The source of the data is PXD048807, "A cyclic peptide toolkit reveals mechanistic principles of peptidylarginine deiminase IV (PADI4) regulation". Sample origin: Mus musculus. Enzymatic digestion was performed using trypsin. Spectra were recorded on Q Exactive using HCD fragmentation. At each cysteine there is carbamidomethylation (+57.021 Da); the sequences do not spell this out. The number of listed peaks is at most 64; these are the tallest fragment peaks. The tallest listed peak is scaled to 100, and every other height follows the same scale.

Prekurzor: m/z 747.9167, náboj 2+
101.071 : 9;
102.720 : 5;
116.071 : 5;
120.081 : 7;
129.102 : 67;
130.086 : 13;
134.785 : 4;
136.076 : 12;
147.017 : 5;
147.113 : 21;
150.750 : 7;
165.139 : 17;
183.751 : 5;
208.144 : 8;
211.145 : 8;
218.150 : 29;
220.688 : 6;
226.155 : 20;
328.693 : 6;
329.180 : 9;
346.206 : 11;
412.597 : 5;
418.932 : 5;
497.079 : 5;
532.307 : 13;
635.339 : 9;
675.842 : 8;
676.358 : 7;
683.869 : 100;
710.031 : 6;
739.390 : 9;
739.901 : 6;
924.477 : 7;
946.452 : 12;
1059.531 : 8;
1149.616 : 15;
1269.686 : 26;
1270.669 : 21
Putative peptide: KPPLLNNADSVQAK
P(correct): 0.99
Mods: none; Calculated monoisotopic mass: 1493.8202 Da; Share of listed intensity explained: 72%; Bond coverage: 8 of 13; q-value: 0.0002; From protein: Poly [ADP-ribose] polymerase 1 (Parp1, P11103); Position in protein: 747-760; Residues whose order the peaks leave open: P3-L4, N6-D9, S10-V11
Peak annotations:
  147.11 y1
  218.15 y2
  346.21 y3
  532.31 y5
  946.45 y9
  1059.53 y10
  1269.69 y12
  635.34 y12++
  683.87 y13++
  226.16 b2
  1149.62 b11
  129.10 y1-H2O
  130.09 y1-NH3
  329.18 y3-NH3
  208.14 b2-H2O
  739.39 parent-NH3++
  211.15 internal PL
  101.07 imm(Q)